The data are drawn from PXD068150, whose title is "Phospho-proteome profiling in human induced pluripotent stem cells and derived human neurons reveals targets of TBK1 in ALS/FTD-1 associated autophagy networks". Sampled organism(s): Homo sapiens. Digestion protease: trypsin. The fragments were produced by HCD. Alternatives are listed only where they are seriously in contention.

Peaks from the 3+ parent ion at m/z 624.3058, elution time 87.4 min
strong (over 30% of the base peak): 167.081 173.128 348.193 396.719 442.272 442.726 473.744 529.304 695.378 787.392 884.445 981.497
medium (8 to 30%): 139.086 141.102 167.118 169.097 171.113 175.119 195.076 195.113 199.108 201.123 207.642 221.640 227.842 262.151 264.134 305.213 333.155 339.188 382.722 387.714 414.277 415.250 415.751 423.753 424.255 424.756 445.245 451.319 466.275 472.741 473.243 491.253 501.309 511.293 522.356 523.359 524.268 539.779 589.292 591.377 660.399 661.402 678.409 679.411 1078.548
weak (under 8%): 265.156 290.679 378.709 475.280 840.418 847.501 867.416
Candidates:
  (+304.21)-HSPS(+79.97)PPPPTPTESR | very strong
Chemical formula: C72[13C]7H125N20[15N]2O28P; Calculated mass: 1869.8947 Da; Share of listed intensity explained: 57%; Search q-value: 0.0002; Source protein: SWI/SNF complex subunit SMARCC1 (SMARCC1, Q92922); Organism: Homo sapiens; Stretches of unproven order: P3-S4, P8-T9, P10-E12
Ions assigned:
167.12: int(PP-CO)
171.11: int(PT-CO)
175.12: y1
195.11: int(PP)
199.11: int(PT)
221.64: b1^2
262.15: y2
265.16: b2^2
305.21: whole tag
348.19: b4-H3PO4^2
396.72: b5-H3PO4^2
414.28: a1
442.27: b1
442.73: y8^2
445.25: b6-H3PO4^2
491.25: y9^2
501.31: a2
511.29: b2-H2O
529.30: b2
539.78: y10^2
589.29: y5
695.38: b4-H3PO4
787.39: y7
867.42: y8-NH3
884.45: y8
981.50: y9
1078.55: y10